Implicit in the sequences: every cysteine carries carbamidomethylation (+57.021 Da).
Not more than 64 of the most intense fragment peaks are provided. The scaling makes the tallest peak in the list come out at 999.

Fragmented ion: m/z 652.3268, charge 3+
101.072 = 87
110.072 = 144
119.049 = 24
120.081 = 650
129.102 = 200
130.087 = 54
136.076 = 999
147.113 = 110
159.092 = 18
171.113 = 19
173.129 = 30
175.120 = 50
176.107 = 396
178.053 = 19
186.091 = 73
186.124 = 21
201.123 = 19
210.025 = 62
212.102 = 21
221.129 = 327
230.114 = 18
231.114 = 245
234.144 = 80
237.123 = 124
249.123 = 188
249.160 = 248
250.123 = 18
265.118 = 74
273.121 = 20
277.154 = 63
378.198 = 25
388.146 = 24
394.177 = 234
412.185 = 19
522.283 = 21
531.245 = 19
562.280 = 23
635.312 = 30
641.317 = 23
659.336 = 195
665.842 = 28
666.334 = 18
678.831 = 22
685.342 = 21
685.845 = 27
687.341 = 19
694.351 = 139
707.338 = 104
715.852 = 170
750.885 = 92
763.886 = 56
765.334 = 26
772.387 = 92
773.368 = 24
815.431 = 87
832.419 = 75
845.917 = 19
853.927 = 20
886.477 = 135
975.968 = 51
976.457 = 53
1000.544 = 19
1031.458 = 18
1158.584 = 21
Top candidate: FTYLGSQDR(+0.98)ARPPSGSSK
P(correct): 65%
Could also be: FTYLGSQ(+0.98)DRARPPSGSSK, 35%
Localization is not certain.
Source protein: Zinc finger CCCH-type antiviral protein 1 (ZC3HAV1, Q7Z2W4)
Position in protein: 297-314
Explained peaks under the best match: 101.072 [Imm-Q], 120.081 [Imm-F], 129.102 [y1-H2O], 130.087 [y1-NH3], 136.076 [Imm-Y], 147.113 [y1], 171.113 [internal LG], 221.129 [a2], 231.114 [b2-H2O], 234.144 [y2], 237.123 [internal TY-CO], 249.123 [b2], 249.160 [internal YL-CO], 265.118 [internal TY], 273.121 [internal DR(+0.98)], 277.154 [internal YL], 378.198 [y4], 388.146 [internal GSQD], 394.177 [b3-H2O], 412.185 [b3], 522.283 [y10 2+], 562.280 [y6], 635.312 [y12-NH3 2+], 659.336 [y7], 678.831 [y13-NH3 2+], 687.341 [y13 2+], 707.338 [y14-NH3 2+], 715.852 [y14 2+], 763.886 [y15-NH3 2+], 772.387 [y15 2+], 815.431 [y8], 853.927 [y16 2+], 886.477 [y9], 1158.584 [y11]

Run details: The sample under study is from Homo sapiens. Sample details: material: colon tissue; method: LC-MS/MS, Q Exactive HF. The peptides result from digestion with trypsin. Ion dissociation was performed by HCD.